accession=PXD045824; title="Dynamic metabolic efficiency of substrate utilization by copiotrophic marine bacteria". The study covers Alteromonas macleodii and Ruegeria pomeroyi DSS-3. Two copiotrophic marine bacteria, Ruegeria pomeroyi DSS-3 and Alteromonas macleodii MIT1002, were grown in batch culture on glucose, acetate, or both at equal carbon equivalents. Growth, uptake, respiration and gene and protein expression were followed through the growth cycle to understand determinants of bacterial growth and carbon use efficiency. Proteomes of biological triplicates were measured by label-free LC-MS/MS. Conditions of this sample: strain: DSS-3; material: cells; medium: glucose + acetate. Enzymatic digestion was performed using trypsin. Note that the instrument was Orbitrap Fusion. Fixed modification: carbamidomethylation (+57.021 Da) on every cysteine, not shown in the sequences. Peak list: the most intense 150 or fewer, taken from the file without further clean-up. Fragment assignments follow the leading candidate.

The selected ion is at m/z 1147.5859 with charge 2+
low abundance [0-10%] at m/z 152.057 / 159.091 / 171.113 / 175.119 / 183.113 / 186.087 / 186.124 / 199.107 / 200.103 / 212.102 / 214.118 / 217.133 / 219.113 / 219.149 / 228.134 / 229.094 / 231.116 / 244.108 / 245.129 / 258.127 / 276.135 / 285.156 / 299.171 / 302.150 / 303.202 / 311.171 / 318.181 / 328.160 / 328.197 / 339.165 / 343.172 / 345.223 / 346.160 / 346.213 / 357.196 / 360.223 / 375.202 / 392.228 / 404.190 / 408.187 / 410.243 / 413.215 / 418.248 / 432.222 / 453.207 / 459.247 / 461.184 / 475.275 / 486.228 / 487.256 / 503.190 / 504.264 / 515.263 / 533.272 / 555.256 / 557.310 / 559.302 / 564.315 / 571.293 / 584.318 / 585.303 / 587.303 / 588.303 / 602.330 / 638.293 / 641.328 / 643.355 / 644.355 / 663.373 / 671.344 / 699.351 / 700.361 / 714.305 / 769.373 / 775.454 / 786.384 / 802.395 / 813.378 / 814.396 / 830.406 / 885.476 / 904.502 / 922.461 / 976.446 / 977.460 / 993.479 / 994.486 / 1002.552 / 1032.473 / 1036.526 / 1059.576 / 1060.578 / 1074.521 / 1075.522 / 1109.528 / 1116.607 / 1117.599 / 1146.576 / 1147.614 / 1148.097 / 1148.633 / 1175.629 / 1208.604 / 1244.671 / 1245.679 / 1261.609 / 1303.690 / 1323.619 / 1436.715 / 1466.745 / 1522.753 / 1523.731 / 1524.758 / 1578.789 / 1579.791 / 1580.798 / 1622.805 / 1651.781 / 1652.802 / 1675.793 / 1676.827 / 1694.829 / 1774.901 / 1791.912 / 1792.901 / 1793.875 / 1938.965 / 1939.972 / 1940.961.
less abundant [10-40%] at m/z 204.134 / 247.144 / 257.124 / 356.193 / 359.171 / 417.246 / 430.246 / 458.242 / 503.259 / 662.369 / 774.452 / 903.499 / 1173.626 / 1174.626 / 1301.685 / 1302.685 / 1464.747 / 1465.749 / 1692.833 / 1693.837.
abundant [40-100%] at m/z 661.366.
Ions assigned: 204.13 = y2; 303.20 = y3; 360.22 = y4; 417.25 = y5; 564.32 = y6; 661.37 = y7; 774.45 = y8; 903.50 = y9; 1002.55 = y10; 1059.58 = y11; 1116.61 = y12; 1173.63 = y13; 1244.67 = y14; 1301.69 = y15; 1464.75 = y16; 1578.79 = y17; 1692.83 = y18; 1791.91 = y19; 1938.97 = y20; 257.12 = b3; 356.19 = b4; 503.26 = b5; 602.33 = b6; 830.41 = b8; 993.48 = b9; 186.12 = y2-H2O; 885.48 = y9-H2O; 1675.79 = y18-NH3; 339.17 = b4-NH3; 584.32 = b6-H2O; 585.30 = b6-NH3; 699.35 = b7-NH3; 976.45 = b9-NH3; 328.20 = a4; 186.09 = int. GQ; 214.12 = int. VN; 217.13 = int. PF-CO; 219.15 = int. VF-CO; 228.13 = int. QV; 229.09 = int. NN; 245.13 = int. PF; 247.14 = int. VF; 285.16 = int. GQV; 302.15 = int. PFG; 328.16 = int. VNN; 346.21 = int. VFV; 359.17 = int. PFGG; 375.20 = int. QVF; 432.22 = int. GQVF; 458.24 = int. PFGGV; 487.26 = int. ELPF; 515.26 = int. PFGGVG; 258.13 = b3 M+1; 357.20 = b4 M+1; 418.25 = y5 M+1; 459.25 = int. PFGGV M+1; 504.26 = b5 M+1; 662.37 = y7 M+1; 663.37 = y7 M+2; 775.45 = y8 M+1; 904.50 = y9 M+1; 994.49 = b9 M+1; 1060.58 = y11 M+1; 1174.63 = y13 M+1; 1175.63 = y13 M+2; 1245.68 = y14 M+1; 1302.69 = y15 M+1; 1303.69 = y15 M+2; 1465.75 = y16 M+1; 1466.75 = y16 M+2; 1579.79 = y17 M+1; 1580.80 = y17 M+2; 1693.84 = y18 M+1; 1694.83 = y18 M+2; 1792.90 = y19 M+1; 1939.97 = y20 M+1; 1940.96 = y20 M+2
Best match: AGQVFVNNYGAGGGVELPFGGVGK
Estimated probability: 99%
Calculated monoisotopic mass: 2293.1491 Da
Matched intensity: 74%
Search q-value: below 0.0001
Protein's organism: Ruegeria pomeroyi